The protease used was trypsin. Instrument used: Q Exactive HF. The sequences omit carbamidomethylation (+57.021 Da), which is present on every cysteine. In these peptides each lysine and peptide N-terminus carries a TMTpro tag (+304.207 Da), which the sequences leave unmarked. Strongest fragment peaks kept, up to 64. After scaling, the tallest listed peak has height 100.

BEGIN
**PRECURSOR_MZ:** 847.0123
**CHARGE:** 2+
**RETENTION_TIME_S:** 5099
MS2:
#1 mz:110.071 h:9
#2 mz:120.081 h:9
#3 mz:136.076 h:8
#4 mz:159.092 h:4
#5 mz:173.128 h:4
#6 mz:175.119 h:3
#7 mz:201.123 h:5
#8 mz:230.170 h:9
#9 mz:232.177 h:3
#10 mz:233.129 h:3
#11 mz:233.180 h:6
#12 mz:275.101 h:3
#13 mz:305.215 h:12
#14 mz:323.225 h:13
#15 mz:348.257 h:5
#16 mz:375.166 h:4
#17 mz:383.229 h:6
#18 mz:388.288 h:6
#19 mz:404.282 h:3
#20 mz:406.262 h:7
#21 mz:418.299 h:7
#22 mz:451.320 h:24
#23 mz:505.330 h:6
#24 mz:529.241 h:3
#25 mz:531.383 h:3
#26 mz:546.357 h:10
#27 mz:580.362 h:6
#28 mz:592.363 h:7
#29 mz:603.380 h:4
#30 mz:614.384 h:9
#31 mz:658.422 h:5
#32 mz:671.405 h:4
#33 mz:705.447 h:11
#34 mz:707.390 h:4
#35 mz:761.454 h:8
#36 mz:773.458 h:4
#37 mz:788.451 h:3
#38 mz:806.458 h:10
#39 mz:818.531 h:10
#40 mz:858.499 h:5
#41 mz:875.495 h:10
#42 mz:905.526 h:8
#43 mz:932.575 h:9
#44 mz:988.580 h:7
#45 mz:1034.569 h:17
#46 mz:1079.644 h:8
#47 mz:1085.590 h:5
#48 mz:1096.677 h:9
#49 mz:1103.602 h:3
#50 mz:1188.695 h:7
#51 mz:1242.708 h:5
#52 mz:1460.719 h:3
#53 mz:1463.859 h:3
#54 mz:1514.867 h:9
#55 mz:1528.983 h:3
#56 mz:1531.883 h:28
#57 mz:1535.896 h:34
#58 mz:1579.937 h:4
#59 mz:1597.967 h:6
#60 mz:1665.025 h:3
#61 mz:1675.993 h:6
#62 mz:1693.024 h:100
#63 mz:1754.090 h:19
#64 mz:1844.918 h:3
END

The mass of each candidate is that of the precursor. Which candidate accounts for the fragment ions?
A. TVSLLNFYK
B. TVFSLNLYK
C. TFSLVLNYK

Selected: A, TVSLLNFYK. Matching the b and y ions to the spectrum gives 14 for A, 7 for B and 5 for C.

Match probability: 99%
Annotated peaks:
mz,ion
1693.024,precursor
451.320,y1
305.215,cleaved tag
705.447,b4
875.495,y4
818.531,b5
120.081,immonium F
614.384,y2
932.575,b6
761.454,y3
1079.644,b7
136.076,immonium Y
592.363,b3
406.262,b1
988.580,y5
1188.695,y7
505.330,b2
1242.708,b8